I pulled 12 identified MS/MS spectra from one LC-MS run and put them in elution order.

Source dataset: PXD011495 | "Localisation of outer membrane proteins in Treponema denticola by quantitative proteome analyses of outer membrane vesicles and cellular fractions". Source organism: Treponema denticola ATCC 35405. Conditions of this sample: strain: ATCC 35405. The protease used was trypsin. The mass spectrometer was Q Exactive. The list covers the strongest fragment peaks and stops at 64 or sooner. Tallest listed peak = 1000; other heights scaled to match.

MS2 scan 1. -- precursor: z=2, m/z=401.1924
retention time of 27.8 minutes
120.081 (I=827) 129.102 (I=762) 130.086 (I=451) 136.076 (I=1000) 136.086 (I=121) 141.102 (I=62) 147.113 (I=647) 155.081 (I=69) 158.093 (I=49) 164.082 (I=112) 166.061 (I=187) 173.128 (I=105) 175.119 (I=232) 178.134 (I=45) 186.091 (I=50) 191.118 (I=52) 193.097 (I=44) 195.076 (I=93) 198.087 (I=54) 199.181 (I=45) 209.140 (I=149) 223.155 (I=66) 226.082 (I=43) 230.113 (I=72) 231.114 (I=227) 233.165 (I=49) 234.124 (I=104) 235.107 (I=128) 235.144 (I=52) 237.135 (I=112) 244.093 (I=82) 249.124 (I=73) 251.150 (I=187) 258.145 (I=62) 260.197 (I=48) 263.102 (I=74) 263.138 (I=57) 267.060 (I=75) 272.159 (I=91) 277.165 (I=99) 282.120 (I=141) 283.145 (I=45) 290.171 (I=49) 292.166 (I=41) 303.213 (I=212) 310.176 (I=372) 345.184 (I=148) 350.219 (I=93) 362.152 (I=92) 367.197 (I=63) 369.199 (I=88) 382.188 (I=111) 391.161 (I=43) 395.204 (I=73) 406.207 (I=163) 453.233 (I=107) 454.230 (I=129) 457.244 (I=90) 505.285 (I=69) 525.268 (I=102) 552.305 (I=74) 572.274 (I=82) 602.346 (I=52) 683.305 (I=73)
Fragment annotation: 147.113 [y1], 310.176 [y2], 367.197 [y3], 454.230 [y4], 525.268 [y5], 263.138 [y5²⁺], 129.102 [y1-H2O], 130.086 [y1-NH3], 292.166 [y2-H2O], 249.124 [a2], 120.081 [imm(F)], 136.076 [imm(Y)]
Best hit: EFASGYK, probability 0.95
Molecular formula: C37H52N8O12 | Intensity explained: 48% | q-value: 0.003 | Protein match: Lipoprotein (TDE_0139, Q73RF0)

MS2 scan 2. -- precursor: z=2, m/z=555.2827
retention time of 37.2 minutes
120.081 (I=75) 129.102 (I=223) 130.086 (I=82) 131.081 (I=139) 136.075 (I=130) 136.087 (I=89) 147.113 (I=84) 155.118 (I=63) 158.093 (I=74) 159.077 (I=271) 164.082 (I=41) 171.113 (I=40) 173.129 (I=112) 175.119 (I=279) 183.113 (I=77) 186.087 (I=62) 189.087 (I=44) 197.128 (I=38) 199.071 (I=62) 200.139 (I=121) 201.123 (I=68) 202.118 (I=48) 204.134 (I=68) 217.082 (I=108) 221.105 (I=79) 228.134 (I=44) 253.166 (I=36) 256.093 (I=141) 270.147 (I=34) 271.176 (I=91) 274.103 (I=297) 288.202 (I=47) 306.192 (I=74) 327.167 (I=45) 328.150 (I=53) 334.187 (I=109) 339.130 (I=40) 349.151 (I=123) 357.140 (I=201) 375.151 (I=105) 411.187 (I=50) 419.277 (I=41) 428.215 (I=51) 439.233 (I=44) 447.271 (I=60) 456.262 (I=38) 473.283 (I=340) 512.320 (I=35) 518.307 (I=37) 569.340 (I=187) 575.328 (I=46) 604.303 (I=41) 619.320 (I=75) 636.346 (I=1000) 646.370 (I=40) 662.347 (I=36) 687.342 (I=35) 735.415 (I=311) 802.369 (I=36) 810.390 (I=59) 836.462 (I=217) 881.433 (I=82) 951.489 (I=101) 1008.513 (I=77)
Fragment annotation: 175.119 [y1], 288.202 [y2], 473.283 [y4], 636.346 [y5], 735.415 [y6], 836.462 [y7], 951.489 [y8], 1008.513 [y9], 159.077 [b2], 274.103 [b3], 375.151 [b4], 158.093 [y1-NH3], 271.176 [y2-NH3], 456.262 [y4-NH3], 619.320 [y5-NH3], 256.093 [b3-H2O], 357.140 [b4-H2O], 131.081 [a2], 173.129 [internal-TV-CO], 183.113 [internal-TV-H2O], 186.087 [internal-GQ], 189.087 [internal-DT-CO], 199.071 [internal-DT-H2O], 201.123 [internal-TV], 217.082 [internal-DT], 349.151 [internal-YGQ], 136.075 [imm(Y)]
Best hit: TGDTVYGQIR, probability 0.99
Molecular formula: C47H76N14O17 | Intensity explained: 66% | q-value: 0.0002 | Protein match: Transcription termination factor Rho (rho, Q73MK5)

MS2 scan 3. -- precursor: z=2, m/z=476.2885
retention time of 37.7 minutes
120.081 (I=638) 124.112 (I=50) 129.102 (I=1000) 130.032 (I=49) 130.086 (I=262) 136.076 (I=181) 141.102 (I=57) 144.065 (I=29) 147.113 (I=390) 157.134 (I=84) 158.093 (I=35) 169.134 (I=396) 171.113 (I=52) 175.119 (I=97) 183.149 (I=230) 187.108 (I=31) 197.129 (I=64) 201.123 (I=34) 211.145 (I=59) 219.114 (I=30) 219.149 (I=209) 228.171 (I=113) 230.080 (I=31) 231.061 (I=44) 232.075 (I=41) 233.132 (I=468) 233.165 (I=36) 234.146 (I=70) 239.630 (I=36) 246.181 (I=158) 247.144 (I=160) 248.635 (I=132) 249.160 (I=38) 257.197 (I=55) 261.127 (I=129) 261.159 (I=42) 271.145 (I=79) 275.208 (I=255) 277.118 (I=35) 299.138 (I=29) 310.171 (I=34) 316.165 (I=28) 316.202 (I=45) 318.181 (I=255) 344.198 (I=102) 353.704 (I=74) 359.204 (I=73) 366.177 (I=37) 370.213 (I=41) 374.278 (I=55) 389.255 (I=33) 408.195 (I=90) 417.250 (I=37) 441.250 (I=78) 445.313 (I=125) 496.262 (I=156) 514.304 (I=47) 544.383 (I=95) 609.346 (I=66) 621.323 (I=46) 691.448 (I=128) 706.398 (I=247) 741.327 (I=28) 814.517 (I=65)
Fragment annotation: 147.113 [y1], 275.208 [y2], 374.278 [y3], 445.313 [y4], 544.383 [y5], 691.448 [y6], 261.127 [b2], 408.195 [b3], 129.102 [y1-H2O], 130.086 [y1-NH3], 257.197 [y2-H2O], 197.129 [b2-CH4SO], 344.198 [b3-CH4SO], 514.304 [b5-CH4SO], 233.132 [a2], 318.181 [internal-FVA], 417.250 [internal-FVAV], 120.081 [imm(F)]
Best hit: M(ox)LFVAVKK, probability 0.99
Molecular formula: C45H78N10O10S | Intensity explained: 53% | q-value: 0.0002 | Protein match: peptidylprolyl isomerase (TDE_1658, Q73M52)

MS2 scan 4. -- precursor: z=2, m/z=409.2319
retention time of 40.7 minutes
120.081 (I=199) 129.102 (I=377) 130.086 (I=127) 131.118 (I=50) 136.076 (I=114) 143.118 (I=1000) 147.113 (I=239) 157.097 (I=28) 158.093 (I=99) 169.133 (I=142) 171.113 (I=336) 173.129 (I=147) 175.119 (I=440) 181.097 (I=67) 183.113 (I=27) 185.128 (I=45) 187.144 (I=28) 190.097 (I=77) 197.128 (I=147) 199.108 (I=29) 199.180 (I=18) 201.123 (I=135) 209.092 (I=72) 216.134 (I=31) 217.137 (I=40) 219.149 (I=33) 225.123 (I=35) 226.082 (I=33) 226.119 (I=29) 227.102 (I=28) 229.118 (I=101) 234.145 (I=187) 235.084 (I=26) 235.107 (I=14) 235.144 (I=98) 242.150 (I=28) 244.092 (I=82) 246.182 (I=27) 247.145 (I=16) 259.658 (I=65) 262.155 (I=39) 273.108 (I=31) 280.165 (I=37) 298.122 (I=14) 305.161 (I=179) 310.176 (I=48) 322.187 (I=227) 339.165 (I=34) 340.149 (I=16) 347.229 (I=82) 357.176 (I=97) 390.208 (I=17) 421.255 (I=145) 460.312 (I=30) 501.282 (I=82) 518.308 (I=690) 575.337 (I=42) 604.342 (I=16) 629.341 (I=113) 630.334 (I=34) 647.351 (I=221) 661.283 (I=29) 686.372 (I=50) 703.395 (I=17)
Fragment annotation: 175.119 [y1], 322.187 [y2], 421.255 [y3], 518.308 [y4], 259.658 [y4²⁺], 647.351 [y5], 171.113 [b2], 158.093 [y1-NH3], 305.161 [y2-NH3], 501.282 [y4-NH3], 629.341 [y5-H2O], 143.118 [a2], 169.133 [internal-PV-CO], 197.128 [internal-PV], 199.108 [internal-EP-CO], 201.123 [internal-VE-CO], 209.092 [internal-EP-H2O], 219.149 [internal-VF-CO], 227.102 [internal-EP], 229.118 [internal-VE], 247.145 [internal-VF], 120.081 [imm(F)]
Best hit: AVEPVFR, probability 0.98
Molecular formula: C38H60N10O10 | Intensity explained: 63% | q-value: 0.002 | Protein match: Uncharacterized protein (TDE_1944, Q73LC1)
Likely also present: IQDILSK, charge 2, m/z 408.74; its peaks: 147.113 [y1], 234.145 [y2], 242.150 [b2], 347.229 [y3], 357.176 [b3], 460.312 [y4], 575.337 [y5], 703.395 [y6]

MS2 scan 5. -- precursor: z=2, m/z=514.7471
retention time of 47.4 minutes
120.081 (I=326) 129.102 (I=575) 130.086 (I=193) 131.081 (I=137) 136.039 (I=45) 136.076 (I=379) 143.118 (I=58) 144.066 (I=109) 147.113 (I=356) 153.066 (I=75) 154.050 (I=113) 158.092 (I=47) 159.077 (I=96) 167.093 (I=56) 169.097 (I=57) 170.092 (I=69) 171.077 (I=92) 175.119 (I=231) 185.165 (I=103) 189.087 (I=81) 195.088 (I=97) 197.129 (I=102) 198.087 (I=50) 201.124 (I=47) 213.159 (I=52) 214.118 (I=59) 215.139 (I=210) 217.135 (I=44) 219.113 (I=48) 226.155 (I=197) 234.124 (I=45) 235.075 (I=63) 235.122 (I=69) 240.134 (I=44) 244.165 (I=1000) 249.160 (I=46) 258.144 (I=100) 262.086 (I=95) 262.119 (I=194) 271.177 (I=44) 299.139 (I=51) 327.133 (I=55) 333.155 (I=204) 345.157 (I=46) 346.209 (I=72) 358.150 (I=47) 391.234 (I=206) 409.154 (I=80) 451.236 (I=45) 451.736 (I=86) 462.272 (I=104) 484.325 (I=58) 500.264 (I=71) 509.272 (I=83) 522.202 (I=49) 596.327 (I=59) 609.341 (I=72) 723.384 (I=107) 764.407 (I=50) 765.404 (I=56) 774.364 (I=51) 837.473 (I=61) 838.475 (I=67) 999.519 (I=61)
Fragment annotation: 147.113 [y1], 244.165 [y2], 391.234 [y3], 462.272 [y4], 609.341 [y5], 723.384 [y6], 159.077 [b2], 129.102 [y1-H2O], 130.086 [y1-NH3], 226.155 [y2-H2O], 131.081 [a2], 333.155 [internal-NFA], 409.154 [internal-M(ox)NF], 120.081 [imm(F)]
Best hit: ASM(ox)NFAFPK, probability 0.99
Molecular formula: C47H69N11O13S | Intensity explained: 48% | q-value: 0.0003 | Protein match: Lipoprotein (TDE_2188, Q73KM9)

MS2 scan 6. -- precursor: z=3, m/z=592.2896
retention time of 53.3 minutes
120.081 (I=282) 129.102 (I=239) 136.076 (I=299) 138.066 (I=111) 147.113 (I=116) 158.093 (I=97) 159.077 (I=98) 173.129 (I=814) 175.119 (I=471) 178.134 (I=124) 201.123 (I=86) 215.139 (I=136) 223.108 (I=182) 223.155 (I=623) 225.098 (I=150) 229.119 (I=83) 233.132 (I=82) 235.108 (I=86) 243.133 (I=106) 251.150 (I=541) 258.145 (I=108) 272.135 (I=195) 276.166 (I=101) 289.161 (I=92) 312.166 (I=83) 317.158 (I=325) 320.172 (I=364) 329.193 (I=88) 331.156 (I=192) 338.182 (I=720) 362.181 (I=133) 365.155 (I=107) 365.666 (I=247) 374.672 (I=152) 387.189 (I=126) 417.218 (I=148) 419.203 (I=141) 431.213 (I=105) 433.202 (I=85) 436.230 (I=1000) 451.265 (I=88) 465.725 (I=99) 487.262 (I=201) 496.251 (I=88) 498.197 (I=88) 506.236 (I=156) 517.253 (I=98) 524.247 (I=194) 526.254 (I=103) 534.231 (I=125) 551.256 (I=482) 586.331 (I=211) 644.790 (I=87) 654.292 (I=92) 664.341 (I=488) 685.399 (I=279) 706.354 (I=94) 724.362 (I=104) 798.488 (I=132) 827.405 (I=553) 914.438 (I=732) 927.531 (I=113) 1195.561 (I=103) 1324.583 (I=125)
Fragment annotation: 175.119 [y1], 289.161 [y2], 436.230 [y3], 551.256 [y4], 664.341 [y5], 827.405 [y6], 914.438 [y7], 526.254 [y8²⁺], 1324.583 [y11], 201.123 [b2], 338.182 [b3], 451.265 [b4], 724.362 [b7], 431.213 [b8²⁺], 158.093 [y1-NH3], 272.135 [y2-NH3], 419.203 [y3-NH3], 534.231 [y4-NH3], 654.292 [y11-NH3²⁺], 320.172 [b3-H2O], 706.354 [b7-H2O], 465.725 [b9-H2O²⁺], 173.129 [a2], 215.139 [internal-IE-CO], 223.155 [internal-LH-CO], 225.098 [internal-SH], 229.119 [internal-ID], 243.133 [internal-IE], 251.150 [internal-LH], 387.189 [internal-IEGS], 120.081 [imm(F)], 136.076 [imm(Y)]
Best hit: SLHIEGSHSYIDFNR, probability 0.99
Molecular formula: C78H115N23O25 | Intensity explained: 68% | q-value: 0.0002 | Protein match: Aspartyl/glutamyl-tRNA(Asn/Gln) amidotransferase subunit B (gatB, P61348)

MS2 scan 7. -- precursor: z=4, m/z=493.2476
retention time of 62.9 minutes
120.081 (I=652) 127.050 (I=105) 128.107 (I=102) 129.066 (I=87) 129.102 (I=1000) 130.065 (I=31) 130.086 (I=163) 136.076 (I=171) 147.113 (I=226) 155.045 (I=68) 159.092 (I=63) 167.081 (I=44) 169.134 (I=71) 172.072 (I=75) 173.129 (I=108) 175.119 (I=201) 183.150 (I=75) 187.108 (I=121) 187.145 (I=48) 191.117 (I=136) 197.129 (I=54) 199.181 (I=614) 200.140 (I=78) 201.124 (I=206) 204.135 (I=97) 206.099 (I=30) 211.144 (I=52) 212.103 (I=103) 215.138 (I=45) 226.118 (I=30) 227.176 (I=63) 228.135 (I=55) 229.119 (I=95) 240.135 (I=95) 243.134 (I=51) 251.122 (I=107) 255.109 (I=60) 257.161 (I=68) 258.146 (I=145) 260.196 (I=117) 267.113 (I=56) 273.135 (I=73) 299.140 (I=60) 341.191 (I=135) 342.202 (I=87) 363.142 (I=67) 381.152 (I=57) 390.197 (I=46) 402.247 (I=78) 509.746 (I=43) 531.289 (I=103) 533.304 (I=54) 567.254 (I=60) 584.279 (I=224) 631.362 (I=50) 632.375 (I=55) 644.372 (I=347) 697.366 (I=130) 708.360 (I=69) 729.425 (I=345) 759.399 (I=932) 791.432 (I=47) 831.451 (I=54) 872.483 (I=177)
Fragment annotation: 147.113 [y1], 204.135 [y2], 341.191 [y3], 584.279 [y5], 697.366 [y6], 172.072 [b2], 129.102 [y1-H2O], 130.086 [y1-NH3], 187.108 [y2-NH3], 567.254 [y5-NH3], 155.045 [b2-NH3], 255.109 [b3-CH4SO]
Best hit: GNM(ox)DVEKLEQLINEHGK, probability 0.90
Molecular formula: C82H136N24O30S | Intensity explained: 26% | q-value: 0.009 | Protein match: Tryptophanase (tnaA, Q73R41)
Likely also present: IIDLENIR, charge 2, m/z 493.29; its peaks: 175.119 [y1], 227.176 [b2], 342.202 [b3], 402.247 [y3], 531.289 [y4], 644.372 [y5], 759.399 [y6], 872.483 [y7]

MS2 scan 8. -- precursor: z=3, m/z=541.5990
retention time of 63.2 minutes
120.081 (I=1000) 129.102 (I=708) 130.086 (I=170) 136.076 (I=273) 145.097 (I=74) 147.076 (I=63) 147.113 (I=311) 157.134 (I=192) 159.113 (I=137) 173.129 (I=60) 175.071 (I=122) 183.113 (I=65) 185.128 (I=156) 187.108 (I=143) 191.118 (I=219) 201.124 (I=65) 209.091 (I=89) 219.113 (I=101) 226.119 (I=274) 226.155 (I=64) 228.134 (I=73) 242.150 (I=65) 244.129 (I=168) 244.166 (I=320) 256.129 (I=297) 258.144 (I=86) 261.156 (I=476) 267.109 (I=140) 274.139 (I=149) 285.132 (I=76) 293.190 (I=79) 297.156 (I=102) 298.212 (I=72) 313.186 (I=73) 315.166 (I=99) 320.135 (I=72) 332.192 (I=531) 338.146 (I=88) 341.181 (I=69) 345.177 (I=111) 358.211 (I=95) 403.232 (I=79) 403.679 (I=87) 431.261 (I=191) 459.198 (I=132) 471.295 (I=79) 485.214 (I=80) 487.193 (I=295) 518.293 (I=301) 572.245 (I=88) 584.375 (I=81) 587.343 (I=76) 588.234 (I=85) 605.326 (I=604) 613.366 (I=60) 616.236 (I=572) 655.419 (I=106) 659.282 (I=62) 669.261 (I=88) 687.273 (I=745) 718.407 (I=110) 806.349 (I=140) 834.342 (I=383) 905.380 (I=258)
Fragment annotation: 147.113 [y1], 261.156 [y2], 332.192 [y3], 431.261 [y4], 518.293 [y5], 605.326 [y6], 718.407 [y7], 487.193 [b4], 616.236 [b5], 687.273 [b6], 834.342 [b7], 905.380 [b8], 129.102 [y1-H2O], 130.086 [y1-NH3], 244.129 [y2-NH3], 315.166 [y3-NH3], 669.261 [b6-H2O], 175.071 [a2], 459.198 [a4], 659.282 [a6], 806.349 [a7], 157.134 [internal-AL-CO], 159.113 [internal-SV-CO], 173.129 [internal-LS-CO], 183.113 [internal-LS-H2O], 185.128 [internal-AL], 187.108 [internal-SV], 191.118 [internal-AF-CO], 201.124 [internal-LS], 219.113 [internal-AF], 256.129 [internal-SSV-H2O], 258.144 [internal-SVA], 267.109 [internal-HE], 274.139 [internal-SSV], 285.132 [internal-FH], 320.135 [internal-HEA-H2O], 338.146 [internal-HEA], 345.177 [internal-SSVA], 403.232 [internal-AFAL], 485.214 [internal-FHEA], 120.081 [imm(F)]
Best hit: DSFHEAFALSSVANK, probability 0.99
Molecular formula: C72H107N19O24 | Intensity explained: 80% | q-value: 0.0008 | Protein match: Methionine--tRNA ligase (metG, Q73NT9)
Likely also present: KKNEILQLAILNPK, charge 3, m/z 541.34; its peaks: 244.166 [y2], 358.211 [y3], 471.295 [y4], 584.375 [y5], 613.366 [b5]

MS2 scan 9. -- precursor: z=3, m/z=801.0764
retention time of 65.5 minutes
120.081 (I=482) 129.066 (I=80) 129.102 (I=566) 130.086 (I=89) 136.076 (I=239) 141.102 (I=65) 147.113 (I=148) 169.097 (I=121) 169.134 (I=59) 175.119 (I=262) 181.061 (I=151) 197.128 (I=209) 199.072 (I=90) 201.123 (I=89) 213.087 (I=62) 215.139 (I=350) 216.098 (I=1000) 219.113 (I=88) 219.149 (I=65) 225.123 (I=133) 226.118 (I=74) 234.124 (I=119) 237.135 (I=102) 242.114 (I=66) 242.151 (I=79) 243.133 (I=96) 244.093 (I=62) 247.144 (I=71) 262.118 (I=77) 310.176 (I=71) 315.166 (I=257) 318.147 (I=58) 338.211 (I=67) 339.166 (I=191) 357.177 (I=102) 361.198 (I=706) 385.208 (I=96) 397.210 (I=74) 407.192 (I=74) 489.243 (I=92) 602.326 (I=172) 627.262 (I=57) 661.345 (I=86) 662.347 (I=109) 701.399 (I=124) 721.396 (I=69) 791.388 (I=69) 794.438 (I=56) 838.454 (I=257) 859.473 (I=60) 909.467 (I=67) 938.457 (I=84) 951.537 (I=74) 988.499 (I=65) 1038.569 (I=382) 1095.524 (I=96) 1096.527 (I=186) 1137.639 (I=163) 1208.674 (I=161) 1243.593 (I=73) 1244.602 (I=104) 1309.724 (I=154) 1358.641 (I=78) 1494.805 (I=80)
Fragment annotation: 175.119 [y1], 489.243 [y4], 602.326 [y5], 701.399 [y6], 838.454 [y7], 951.537 [y8], 1038.569 [y9], 1137.639 [y10], 1208.674 [y11], 1309.724 [y12], 1494.805 [y14], 216.098 [b2], 315.166 [b3], 199.072 [b2-NH3], 244.093 [internal-ADG], 407.192 [internal-FSTA], 120.081 [imm(F)]
Best hit: SQVFSTAADGQTAVSIHVLQGER, probability 0.99
Molecular formula: C102H165N31O36 | Intensity explained: 40% | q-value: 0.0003 | Protein match: Chaperone protein DnaK (dnaK, Q73Q16)

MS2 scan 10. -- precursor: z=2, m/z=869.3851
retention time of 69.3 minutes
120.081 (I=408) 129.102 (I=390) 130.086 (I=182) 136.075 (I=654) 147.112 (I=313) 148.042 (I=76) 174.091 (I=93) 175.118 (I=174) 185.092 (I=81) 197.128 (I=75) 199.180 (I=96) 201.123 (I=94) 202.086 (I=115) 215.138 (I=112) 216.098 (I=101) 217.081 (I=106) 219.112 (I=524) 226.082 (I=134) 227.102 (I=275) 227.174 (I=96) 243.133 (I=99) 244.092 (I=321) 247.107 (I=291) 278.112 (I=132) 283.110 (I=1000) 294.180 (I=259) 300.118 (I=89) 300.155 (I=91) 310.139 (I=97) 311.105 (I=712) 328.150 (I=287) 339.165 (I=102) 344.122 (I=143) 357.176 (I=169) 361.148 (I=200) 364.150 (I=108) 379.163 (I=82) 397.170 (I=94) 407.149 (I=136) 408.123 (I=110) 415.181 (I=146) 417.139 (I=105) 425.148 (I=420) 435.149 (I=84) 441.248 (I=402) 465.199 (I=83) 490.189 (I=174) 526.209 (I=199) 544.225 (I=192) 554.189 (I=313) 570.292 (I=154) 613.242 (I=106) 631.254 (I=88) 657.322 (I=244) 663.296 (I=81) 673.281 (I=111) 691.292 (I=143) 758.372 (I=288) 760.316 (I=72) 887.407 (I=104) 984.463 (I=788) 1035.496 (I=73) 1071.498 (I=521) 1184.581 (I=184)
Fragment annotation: 147.112 [y1], 294.180 [y2], 441.248 [y3], 570.292 [y4], 657.322 [y5], 758.372 [y6], 887.407 [y7], 984.463 [y8], 1071.498 [y9], 1184.581 [y10], 311.105 [b2], 425.148 [b3], 554.189 [b4], 129.102 [y1-H2O], 130.086 [y1-NH3], 247.107 [b2-CH4SO], 361.148 [b3-CH4SO], 408.123 [b3-NH3], 490.189 [b4-CH4SO], 283.110 [a2], 185.092 [internal-SP], 201.123 [internal-LS], 215.138 [internal-EL-CO], 216.098 [internal-NE-CO], 217.081 [internal-SE], 226.082 [internal-NE-H2O], 227.102 [internal-PE], 243.133 [internal-EL], 244.092 [internal-NE], 278.112 [internal-YN], 310.139 [internal-PET-H2O], 328.150 [internal-PET], 339.165 [internal-NEL-H2O], 357.176 [internal-NEL], 364.150 [internal-SEF], 415.181 [internal-SPET], 465.199 [internal-TSEF], 544.225 [internal-PETSE], 691.292 [internal-PETSEF], 120.081 [imm(F)], 136.075 [imm(Y)]
Best hit: M(ox)YNELSPETSEFFK, probability 0.99
Molecular formula: C78H112N16O27S | Intensity explained: 80% | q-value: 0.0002 | Protein match: Oligoendopeptidase F, putative (TDE_2738, Q73J38)

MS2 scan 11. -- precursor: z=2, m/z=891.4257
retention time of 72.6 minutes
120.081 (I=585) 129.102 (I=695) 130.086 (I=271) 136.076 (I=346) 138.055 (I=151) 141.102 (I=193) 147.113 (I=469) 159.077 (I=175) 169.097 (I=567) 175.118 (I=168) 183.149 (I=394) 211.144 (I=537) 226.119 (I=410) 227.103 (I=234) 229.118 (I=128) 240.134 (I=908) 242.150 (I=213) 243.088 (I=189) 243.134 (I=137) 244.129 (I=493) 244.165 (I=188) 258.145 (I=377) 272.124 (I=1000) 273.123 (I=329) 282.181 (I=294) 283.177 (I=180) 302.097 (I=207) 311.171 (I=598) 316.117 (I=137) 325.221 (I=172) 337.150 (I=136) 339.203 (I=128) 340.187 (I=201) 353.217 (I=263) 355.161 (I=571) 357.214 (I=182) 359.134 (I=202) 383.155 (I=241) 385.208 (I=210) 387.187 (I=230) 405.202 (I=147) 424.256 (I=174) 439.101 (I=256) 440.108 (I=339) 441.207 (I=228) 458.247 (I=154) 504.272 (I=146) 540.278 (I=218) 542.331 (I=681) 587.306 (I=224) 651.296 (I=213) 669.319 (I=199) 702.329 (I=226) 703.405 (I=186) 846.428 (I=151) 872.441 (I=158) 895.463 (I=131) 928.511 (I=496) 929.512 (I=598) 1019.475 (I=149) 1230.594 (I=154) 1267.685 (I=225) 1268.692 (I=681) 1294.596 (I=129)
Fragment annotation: 147.113 [y1], 405.202 [y3], 504.272 [y4], 651.296 [y5], 211.144 [b2], 282.181 [b3], 353.217 [b4], 424.256 [b5], 846.428 [b8], 129.102 [y1-H2O], 130.086 [y1-NH3], 258.145 [y2-H2O], 387.187 [y3-H2O], 587.306 [y5-CH4SO], 702.329 [y6-CH4SO], 872.441 [y8-CH4SO], 1019.475 [y9-CH4SO], 1294.596 [y11-CH4SO], 183.149 [a2], 325.221 [a4], 240.134 [internal-PAA], 311.171 [internal-PAAA], 120.081 [imm(F)]
Best hit: LPAAAFQM(ox)AVDM(ox)VEEK, probability 0.99
Molecular formula: C77H124N18O26S2 | Intensity explained: 39% | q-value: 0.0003 | Protein match: Pyruvate, phosphate dikinase (ppdK, Q73MK7)

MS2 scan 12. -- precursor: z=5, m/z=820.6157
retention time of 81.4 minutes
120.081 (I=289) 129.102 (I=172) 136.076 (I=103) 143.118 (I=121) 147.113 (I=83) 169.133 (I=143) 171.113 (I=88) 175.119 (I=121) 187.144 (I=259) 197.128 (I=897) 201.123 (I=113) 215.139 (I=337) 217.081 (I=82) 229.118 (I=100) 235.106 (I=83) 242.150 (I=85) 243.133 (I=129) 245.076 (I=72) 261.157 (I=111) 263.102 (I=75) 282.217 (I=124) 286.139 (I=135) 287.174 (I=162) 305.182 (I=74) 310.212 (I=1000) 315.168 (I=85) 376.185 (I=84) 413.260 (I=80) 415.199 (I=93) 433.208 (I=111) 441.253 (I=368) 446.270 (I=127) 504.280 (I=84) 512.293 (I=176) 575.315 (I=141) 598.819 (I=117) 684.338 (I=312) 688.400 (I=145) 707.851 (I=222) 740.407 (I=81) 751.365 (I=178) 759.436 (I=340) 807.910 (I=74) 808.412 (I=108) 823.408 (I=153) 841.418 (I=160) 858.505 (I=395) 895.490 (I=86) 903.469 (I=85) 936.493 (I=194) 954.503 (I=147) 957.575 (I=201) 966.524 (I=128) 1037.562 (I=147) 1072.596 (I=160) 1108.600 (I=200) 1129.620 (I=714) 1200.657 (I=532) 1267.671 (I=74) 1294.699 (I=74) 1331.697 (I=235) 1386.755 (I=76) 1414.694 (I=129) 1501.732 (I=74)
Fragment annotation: 147.113 [y1], 261.157 [y2], 504.280 [y4], 740.407 [y6], 903.469 [y7], 1414.694 [y12], 707.851 [y12²⁺], 1501.732 [y13], 751.365 [y13²⁺], 807.910 [y14²⁺], 171.113 [b2], 841.418 [b8], 954.503 [b9], 598.819 [b11²⁺], 1267.671 [b12], 129.102 [y1-H2O], 823.408 [b8-H2O], 936.493 [b9-H2O], 143.118 [a2], 242.150 [internal-AIG], 286.139 [internal-GID], 376.185 [internal-FVE], 433.208 [internal-GIDF], 120.081 [imm(F)], 136.076 [imm(Y)], 808.412 [y14²⁺ iso1]
Best hit: IGHFVEASILEAIGIDFIDESEVLSPADEVYHVDKNK, probability 0.90
Molecular formula: C185H284N44O61 | Intensity explained: 28% | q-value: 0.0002 | Protein match: Pyridoxal 5'-phosphate synthase subunit PdxS (pdxS, Q73QI7)